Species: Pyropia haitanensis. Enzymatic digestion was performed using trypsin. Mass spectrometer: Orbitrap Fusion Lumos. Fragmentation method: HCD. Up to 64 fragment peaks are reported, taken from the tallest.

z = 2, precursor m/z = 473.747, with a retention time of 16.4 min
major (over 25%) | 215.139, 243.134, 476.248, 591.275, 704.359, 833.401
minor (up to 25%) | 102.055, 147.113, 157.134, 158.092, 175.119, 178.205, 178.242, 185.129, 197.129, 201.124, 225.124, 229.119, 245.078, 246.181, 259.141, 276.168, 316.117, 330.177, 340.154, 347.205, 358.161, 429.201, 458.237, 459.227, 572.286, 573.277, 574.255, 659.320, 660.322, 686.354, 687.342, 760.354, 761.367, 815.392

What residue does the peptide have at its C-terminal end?
Arginine (R)

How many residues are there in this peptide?
8 residues in total.

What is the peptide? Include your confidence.
* IELDEATR (0.99)

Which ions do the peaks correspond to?
Imm-E = 102.055, y1-NH3 = 158.092, y1 = 175.119, int LD-CO = 201.124, a2 = 215.139, b2-H2O = 225.124, int LD = 229.119, b2 = 243.134, int DE = 245.078, y2-NH3 = 259.141, y2 = 276.168, int DEA = 316.117, y3-NH3 = 330.177, y3 = 347.205, int ELD = 358.161, int LDEA = 429.201, y4-H2O = 458.237, y4 = 476.248, y5 = 591.275, y6-H2O = 686.354, y6 = 704.359, y7-H2O = 815.392, y7 = 833.401

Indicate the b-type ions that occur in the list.
b2.

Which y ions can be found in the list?
y1, y2, y3, y4, y5, y6 and y7.

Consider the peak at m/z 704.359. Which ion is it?
The identity of the m/z 704.359 peak is y6: the last 6 residues (LDEATR), charge 1+.

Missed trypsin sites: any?
No, none.